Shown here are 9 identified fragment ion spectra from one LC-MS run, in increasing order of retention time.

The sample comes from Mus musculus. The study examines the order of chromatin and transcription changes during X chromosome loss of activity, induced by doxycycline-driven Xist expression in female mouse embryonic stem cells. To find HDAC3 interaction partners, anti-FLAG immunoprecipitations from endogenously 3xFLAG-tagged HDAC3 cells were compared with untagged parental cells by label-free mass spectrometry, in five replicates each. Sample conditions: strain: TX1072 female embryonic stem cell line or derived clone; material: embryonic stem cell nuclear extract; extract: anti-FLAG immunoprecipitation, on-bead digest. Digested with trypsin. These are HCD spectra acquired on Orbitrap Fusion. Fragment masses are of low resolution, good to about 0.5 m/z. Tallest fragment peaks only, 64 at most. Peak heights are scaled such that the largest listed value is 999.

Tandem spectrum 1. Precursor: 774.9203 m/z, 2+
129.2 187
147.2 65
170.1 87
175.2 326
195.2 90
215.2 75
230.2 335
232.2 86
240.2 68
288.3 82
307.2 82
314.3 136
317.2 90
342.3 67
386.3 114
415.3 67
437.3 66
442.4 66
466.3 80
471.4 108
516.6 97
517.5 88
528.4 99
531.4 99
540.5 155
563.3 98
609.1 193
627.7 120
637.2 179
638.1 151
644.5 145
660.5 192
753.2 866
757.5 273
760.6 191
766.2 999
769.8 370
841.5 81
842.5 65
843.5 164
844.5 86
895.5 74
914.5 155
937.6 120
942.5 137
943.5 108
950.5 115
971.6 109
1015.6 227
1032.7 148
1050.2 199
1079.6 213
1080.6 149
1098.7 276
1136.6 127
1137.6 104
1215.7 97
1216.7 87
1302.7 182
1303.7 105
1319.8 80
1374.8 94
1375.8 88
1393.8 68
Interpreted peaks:
175.2: y1
644.5: y5
466.3: y8++
1032.7: y9
1319.8: y12
660.5: y12++
230.2: b2
317.2: b3
1374.8: b13
314.3: y2-NH3
415.3: y3-NH3
528.4: y4-NH3
843.5: y7-NH3
914.5: y8-NH3
1015.6: y9-NH3
1215.7: y11-NH3
1302.7: y12-NH3
386.3: b4-H2O
766.2: parent-H2O++
844.5: y7-NH3 M+1
1216.7: y11-NH3 M+1
1303.7: y12-NH3 M+1
1375.8: b13 M+1
Candidate peptides:
  TQSSLTASEVLTRR	fairly confident, 90%
Modified residues: none | Mass error: -0.4 ppm

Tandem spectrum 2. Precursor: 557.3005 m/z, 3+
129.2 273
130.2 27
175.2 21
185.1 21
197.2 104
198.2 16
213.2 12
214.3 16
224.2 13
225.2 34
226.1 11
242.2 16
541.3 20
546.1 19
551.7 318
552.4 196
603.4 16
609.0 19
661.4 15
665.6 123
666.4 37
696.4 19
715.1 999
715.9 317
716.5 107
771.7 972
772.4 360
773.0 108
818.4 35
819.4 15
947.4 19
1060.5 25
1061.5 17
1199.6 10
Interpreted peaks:
175.2: y1
1060.5: y10
715.1: y13++
771.7: y14++
242.2: b2
225.2: b2-NH3
551.7: parent-H2O+++
1061.5: y10 M+1
Candidate peptides:
  QLRDPPTITDVTSAR	fairly confident, 90%
Modified residues: none | Mass error: +0.1 ppm | Organism: Mus musculus

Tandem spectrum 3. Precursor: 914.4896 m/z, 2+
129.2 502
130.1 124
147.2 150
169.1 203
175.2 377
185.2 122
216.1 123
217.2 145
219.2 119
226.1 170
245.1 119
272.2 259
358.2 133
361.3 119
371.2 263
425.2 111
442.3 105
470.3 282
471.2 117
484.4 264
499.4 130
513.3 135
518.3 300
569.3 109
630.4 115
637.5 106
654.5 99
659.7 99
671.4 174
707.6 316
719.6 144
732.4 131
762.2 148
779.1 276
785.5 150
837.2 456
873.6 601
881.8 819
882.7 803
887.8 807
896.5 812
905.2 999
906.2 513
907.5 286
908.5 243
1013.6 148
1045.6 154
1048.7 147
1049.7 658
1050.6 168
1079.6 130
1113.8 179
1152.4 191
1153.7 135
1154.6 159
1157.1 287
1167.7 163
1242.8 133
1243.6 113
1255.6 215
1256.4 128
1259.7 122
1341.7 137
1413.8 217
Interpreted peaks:
175.2: y1
361.3: y3
671.4: y6
896.5: y8
484.4: y9++
1259.7: y11
630.4: y11++
779.1: y14++
272.2: b3
371.2: b4
470.3: b5
569.3: b6
732.4: b7
245.1: y2-NH3
499.4: y4-H2O
654.5: y6-NH3
1079.6: y10-NH3
1341.7: y12-NH3
442.3: a5
905.2: parent-H2O++
471.2: b5 M+1
Candidate peptides:
  AAEVVVYEAPQPGRVSR	confident, 99%
Modified residues: none | Mass error: +0.4 ppm | Organism: Mus musculus

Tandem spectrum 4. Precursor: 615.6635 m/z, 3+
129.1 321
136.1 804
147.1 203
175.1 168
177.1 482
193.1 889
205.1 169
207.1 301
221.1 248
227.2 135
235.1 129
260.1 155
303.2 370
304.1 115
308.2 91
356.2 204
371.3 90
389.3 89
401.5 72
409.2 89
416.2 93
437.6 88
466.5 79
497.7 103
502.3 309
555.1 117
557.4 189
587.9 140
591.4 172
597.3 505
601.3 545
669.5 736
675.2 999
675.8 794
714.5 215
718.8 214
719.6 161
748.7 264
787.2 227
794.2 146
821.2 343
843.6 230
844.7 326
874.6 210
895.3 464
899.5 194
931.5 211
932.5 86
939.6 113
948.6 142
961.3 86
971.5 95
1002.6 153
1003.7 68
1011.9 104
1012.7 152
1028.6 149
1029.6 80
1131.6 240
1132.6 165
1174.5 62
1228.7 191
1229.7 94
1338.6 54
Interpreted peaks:
175.1: y1
416.2: y3
601.3: y5
714.5: y6
843.6: y7
971.5: y9
1028.6: y10
129.1: b2++
177.1: b3++
409.2: b7++
874.6: b8
931.5: b9
466.5: b9++
1002.6: b10
1131.6: b11
1174.5: y11-NH3
557.4: b11-H2O++
136.1: immonium Y
932.5: b9 M+1
1003.7: b10 M+1
1029.6: y10 M+1
1132.6: b11 M+1
Candidate peptides:
  VRPCVVYGGAEIGQQIR	confident, 99%
Modified residues: none | Mass error: -2.2 ppm | Organism: Mus musculus

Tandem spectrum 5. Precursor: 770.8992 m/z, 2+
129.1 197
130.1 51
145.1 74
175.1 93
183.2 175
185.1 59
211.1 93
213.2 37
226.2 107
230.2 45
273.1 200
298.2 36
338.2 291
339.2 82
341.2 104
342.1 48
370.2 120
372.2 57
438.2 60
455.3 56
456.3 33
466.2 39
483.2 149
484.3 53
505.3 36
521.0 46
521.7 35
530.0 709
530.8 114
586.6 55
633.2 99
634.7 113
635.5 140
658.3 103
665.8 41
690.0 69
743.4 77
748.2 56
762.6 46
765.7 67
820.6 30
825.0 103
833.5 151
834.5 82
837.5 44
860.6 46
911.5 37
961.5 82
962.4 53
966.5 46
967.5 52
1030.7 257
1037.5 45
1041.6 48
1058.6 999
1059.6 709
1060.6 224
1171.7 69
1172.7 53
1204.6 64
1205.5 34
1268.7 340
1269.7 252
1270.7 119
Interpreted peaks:
175.1: y1
505.3: y4
633.2: y5
833.5: y7
961.5: y8
1058.6: y9
530.0: y9++
1171.7: y10
586.6: y10++
1268.7: y11
145.1: b2
273.1: b3
370.2: b4
483.2: b5
1041.6: y9-NH3
466.2: b5-NH3
455.3: a5
484.3: b5 M+1
834.5: y7 M+1
962.4: y8 M+1
1059.6: y9 M+1
1172.7: y10 M+1
1269.7: y11 M+1
Candidate peptides:
  SGQPLPQSIQQAMR	confident, 99%
Modified residues: none | Mass error: +0.7 ppm | Organism: Mus musculus

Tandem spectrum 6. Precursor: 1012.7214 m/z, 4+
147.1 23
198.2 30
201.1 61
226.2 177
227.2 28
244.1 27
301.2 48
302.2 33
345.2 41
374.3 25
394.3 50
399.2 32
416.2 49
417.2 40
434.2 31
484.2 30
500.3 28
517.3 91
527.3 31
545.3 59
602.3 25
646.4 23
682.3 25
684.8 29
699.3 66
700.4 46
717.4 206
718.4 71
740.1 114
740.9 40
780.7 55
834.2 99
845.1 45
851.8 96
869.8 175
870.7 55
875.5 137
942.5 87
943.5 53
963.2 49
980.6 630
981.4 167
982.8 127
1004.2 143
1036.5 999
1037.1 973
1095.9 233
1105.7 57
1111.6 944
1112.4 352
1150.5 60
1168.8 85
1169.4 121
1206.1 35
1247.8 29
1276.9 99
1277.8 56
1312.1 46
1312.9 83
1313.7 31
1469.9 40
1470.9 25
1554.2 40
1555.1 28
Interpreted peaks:
147.1: y1
374.3: y3
982.8: y19++
1095.9: y21++
1276.9: y25++
851.8: y25+++
875.5: y26+++
1469.9: y29++
980.6: y29+++
1004.2: y30+++
1554.2: y31++
1036.5: y31+++
1111.6: y33+++
1168.8: y35+++
201.1: b2
545.3: b5
602.3: b6
717.4: b7
942.5: b9
399.2: b4-H2O
527.3: b5-H2O
699.3: b7-H2O
517.3: a5
869.8: y17++ or y26-NH3+++
718.4: b7 M+1
943.5: b9 M+1
Candidate peptides:
  AETDQGDPQPAPCDAPAGHPEPEPPARAPTASADSELNLK	fairly confident, 90%
Modified residues: none | Mass error: +0.3 ppm | Organism: Mus musculus

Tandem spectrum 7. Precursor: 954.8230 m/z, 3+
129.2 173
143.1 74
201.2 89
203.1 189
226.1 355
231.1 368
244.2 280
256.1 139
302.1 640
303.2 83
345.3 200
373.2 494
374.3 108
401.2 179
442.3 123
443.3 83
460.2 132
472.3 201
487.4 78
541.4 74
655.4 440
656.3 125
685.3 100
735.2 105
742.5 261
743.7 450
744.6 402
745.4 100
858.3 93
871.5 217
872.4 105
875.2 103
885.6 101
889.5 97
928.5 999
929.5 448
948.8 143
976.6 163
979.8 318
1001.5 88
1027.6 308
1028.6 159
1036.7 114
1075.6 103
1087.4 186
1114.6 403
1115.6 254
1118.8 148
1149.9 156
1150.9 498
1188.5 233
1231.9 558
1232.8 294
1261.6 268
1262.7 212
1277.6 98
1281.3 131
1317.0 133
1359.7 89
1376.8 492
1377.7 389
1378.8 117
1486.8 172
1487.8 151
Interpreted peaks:
244.2: y2
345.3: y3
655.4: y7
742.5: y8
871.5: y9
928.5: y10
1027.6: y11
1114.6: y12
1261.6: y13
1486.8: y15
743.7: y15++
979.8: y19++
1036.7: y20++
1087.4: y21++
1188.5: y23++
1231.9: y24++
1281.3: y25++
1317.0: y26++
231.1: b2
302.1: b3
401.2: b4
201.2: b4++
1277.6: b12
1376.8: b13
875.2: b16++
129.2: y1-H2O
226.1: y2-H2O
541.4: y6-NH3
735.2: y15-H2O++
1359.7: b13-NH3
203.1: a2
373.2: a4
948.8: parent-H2O+++
656.3: y7 M+1
872.4: y9 M+1
929.5: y10 M+1
1028.6: y11 M+1
1115.6: y12 M+1
1262.7: y13 M+1
1377.7: b13 M+1
1487.8: y15 M+1
Candidate peptides:
  TEAVSTTTNPFKVPQFSVGESPGGVTPK	confident, 99%
Modified residues: none | Mass error: +0.9 ppm | Organism: Mus musculus

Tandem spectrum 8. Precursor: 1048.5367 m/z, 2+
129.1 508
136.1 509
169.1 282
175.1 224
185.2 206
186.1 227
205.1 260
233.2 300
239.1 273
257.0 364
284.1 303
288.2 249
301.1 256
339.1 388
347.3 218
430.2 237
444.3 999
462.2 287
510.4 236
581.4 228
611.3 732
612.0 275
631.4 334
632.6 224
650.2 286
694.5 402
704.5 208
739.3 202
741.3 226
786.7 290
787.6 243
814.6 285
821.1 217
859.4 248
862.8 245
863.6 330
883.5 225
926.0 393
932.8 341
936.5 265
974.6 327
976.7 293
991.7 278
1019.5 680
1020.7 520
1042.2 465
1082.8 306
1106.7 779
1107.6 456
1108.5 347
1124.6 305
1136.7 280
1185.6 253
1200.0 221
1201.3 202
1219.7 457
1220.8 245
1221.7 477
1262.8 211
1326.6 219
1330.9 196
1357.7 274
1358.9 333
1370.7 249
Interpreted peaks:
444.3: y4
581.4: y5
694.5: y6
1019.5: y9
510.4: y9++
1106.7: y10
1219.7: y11
932.8: y17++
233.2: b2
462.2: b4
129.1: y1-H2O
859.4: b8-H2O
205.1: a2
347.3: y3 or b3
1020.7: y9 M+1
1107.6: y10 M+1
1220.8: y11 M+1
Candidate peptides:
  TMNDLSSQLSPLDLHPSLK	confident, 99%
Modified residues: none | Mass error: -1.5 ppm | Organism: Mus musculus

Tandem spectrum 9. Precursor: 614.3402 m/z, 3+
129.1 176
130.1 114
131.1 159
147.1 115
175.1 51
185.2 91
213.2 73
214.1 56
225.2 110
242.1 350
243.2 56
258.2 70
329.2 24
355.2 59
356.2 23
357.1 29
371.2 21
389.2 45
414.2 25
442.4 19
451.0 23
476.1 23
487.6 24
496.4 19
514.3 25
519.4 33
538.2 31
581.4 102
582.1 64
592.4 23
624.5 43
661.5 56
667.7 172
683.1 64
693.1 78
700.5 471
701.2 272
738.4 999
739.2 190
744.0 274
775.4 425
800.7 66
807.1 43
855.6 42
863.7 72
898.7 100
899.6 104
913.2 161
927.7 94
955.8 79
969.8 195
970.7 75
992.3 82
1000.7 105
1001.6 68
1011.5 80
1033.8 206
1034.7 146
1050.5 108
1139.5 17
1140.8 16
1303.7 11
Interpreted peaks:
175.1: y1
519.4: y4
898.7: y7
1011.5: y8
700.5: y11++
744.0: y12++
800.7: y13++
129.1: b2
242.1: b3
355.2: b4
442.4: b5
Candidate peptides:
  AGLLSPYQILHECLKR	confident, 99%
Modified residues: none | Mass error: -2.3 ppm | Organism: Mus musculus